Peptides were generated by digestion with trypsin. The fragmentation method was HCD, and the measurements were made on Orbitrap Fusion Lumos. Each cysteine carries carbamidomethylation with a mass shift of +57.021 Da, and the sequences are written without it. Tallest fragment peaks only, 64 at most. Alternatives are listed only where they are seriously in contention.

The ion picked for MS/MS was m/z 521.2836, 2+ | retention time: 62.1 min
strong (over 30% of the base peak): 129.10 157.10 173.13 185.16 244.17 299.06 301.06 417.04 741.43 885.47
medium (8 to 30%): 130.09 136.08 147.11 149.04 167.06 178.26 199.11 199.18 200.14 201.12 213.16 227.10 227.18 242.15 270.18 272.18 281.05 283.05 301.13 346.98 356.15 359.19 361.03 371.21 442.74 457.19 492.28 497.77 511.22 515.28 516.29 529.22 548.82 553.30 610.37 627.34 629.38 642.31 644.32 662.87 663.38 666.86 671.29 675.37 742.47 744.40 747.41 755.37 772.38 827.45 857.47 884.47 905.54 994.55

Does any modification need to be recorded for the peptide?
Yes, this peptide has carbamylation on the N-terminus.

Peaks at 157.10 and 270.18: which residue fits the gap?
Subtraction gives 113.08, which matches the residue mass of leucine or isoleucine (L/I) (113.08).

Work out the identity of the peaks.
{"147.11": "y1", "244.17": "y2", "359.19": "y3", "515.28": "y5", "644.32": "y6", "772.38": "y7", "885.47": "y8", "157.10": "b1", "270.18": "b2", "130.09": "y1-NH3", "129.10": "a1"}

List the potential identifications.
(carb)-ILQEGVDPK - 0.90

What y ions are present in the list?
y1, y2, y3, y5, y6, y7 and y8.

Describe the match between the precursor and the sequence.
theoretical_mz=521.2824; error=+2.3 ppm.

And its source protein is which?
Trifunctional enzyme subunit alpha, mitochondrial (Hadha, Q8BMS1), residues 561 to 569.